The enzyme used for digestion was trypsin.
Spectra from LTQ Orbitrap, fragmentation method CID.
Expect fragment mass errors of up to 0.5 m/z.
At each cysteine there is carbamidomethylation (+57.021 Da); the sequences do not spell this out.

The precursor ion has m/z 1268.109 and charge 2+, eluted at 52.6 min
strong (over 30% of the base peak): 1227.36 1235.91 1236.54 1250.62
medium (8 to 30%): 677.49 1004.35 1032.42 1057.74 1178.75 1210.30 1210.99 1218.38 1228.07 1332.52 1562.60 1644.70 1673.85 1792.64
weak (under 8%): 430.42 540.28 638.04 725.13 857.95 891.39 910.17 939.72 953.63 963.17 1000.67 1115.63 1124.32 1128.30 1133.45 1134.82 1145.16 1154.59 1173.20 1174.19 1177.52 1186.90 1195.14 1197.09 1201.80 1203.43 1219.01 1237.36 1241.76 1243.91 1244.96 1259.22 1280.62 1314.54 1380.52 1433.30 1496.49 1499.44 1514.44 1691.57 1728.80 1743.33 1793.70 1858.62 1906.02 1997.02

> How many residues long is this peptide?
22 amino acid residues.

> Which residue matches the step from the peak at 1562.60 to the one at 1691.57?
It works out to 128.97, which fits glutamate (E) (residue mass 129.04).

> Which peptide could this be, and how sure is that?
DLENGTLTEETAQEIVDHFVM[+15.9949]K
Chance of being right: 99%

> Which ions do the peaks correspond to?
ion	m/z
y4	540.28
y5	677.49
b7-H2O	725.13
y7	891.39
y16++	953.63
y8	1004.35
y18++	1032.42
y9	1133.45
b11	1203.43
y21++	1210.99
y11-H2O	1314.54
y11	1332.52
b14-NH3	1514.44
y13	1562.60
b15	1644.70
y14-H2O	1673.85
y14	1691.57
y15	1792.64
y15 M+1	1793.70
b17	1858.62

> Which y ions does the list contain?
y4, y5, y7, y8, y9, y11, y13, y14, y15, y16, y18 and y21.

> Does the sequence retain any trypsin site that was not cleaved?
No missed sites.